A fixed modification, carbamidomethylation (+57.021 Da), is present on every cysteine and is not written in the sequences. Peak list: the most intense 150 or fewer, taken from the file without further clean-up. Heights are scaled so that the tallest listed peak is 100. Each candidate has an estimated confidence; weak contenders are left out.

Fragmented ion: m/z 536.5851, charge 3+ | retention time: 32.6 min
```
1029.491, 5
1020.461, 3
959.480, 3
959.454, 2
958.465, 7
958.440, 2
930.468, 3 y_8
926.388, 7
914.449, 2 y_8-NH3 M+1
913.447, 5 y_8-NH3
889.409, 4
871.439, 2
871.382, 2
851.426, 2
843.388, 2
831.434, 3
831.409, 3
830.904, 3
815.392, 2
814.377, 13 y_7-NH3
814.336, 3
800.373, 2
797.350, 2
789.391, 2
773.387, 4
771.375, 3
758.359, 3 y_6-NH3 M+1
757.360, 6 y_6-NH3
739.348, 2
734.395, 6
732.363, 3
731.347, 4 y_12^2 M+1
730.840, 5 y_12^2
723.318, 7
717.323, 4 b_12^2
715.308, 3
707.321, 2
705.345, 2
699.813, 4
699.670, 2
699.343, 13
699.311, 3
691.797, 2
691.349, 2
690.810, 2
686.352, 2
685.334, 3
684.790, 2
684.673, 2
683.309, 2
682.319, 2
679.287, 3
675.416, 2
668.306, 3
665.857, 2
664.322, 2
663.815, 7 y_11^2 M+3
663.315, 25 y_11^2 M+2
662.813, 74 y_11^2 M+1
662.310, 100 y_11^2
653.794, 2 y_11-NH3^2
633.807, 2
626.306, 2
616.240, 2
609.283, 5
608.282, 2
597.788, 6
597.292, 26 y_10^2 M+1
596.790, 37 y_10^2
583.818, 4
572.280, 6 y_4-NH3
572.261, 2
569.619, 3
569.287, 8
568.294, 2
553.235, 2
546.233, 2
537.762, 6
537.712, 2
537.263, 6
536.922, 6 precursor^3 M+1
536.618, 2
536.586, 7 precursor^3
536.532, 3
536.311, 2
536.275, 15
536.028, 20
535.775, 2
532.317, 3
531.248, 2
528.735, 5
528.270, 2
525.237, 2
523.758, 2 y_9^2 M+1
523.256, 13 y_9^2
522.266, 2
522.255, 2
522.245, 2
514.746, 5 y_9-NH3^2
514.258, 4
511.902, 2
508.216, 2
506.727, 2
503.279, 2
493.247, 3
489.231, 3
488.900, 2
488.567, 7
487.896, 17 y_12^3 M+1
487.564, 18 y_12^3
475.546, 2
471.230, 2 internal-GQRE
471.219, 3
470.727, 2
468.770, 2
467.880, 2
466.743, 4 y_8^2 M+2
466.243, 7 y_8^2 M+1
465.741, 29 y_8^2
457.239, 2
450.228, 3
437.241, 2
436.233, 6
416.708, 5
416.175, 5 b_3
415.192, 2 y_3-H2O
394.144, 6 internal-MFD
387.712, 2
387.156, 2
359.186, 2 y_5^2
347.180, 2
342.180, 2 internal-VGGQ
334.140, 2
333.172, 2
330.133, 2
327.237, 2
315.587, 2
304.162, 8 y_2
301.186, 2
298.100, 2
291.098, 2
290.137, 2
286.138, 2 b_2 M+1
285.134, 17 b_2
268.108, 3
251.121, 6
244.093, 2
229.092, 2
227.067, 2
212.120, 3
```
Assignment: FHMFDVGGQREER
Match probability: 0.99
Runners-up: none
Modified residues: none | Calculated mass: 1606.7311 Da | Cleavages seen: 8 of 12 | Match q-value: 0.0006 | Measured neutral mass: 1606.733 Da

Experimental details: Species: Adineta vaga. Recorded for this sample: material: whole animal soluble protein extract. Peptides were generated by digestion with trypsin. Spectra were acquired on timsTOF Pro.